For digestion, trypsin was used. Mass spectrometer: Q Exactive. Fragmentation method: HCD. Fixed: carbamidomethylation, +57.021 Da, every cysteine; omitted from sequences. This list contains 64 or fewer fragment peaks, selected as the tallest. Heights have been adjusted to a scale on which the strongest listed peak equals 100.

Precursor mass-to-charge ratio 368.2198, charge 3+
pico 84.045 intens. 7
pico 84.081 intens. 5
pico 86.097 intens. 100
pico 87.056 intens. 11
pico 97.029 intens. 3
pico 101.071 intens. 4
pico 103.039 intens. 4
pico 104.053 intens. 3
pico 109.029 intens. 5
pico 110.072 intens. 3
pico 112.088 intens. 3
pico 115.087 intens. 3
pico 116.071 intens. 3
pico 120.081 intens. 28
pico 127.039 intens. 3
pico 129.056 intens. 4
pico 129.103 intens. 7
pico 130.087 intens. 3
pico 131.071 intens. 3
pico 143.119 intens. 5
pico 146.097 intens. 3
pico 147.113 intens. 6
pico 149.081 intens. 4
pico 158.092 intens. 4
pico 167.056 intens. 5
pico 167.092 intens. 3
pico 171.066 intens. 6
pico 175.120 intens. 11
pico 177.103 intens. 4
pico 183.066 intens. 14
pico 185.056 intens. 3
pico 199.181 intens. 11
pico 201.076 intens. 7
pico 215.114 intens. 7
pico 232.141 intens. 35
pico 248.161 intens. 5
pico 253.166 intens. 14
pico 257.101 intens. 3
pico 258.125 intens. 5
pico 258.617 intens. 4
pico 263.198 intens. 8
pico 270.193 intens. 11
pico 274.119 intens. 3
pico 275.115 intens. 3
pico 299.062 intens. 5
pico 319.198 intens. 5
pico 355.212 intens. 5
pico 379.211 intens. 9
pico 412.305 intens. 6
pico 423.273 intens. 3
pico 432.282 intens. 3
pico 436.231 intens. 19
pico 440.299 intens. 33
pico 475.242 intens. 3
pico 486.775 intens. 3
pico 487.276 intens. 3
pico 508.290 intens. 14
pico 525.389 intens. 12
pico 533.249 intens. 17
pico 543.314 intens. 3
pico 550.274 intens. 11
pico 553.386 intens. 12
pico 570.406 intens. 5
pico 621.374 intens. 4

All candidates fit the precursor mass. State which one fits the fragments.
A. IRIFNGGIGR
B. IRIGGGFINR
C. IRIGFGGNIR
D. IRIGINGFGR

(D)
Matches among the b and y ions: 3 for A, 3 for B, 3 for C and 8 for D.

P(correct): 99%
Peak assignments:
L/I immonium 86.097
y2 232.141
b4 440.299
F immonium 120.081
y4 436.231
y5-NH3 533.249
b2-NH3 253.166
b5 553.386
a5 525.389
N immonium 87.056
y1 175.120
y5 550.274
b2 270.193
y3 379.211
y2-NH3 215.114
a4 412.305
y1-NH3 158.092
y9-NH3++ 13C 487.276
R-NH3 immonium 112.088
y9-NH3++ 486.775
b4-NH3 423.273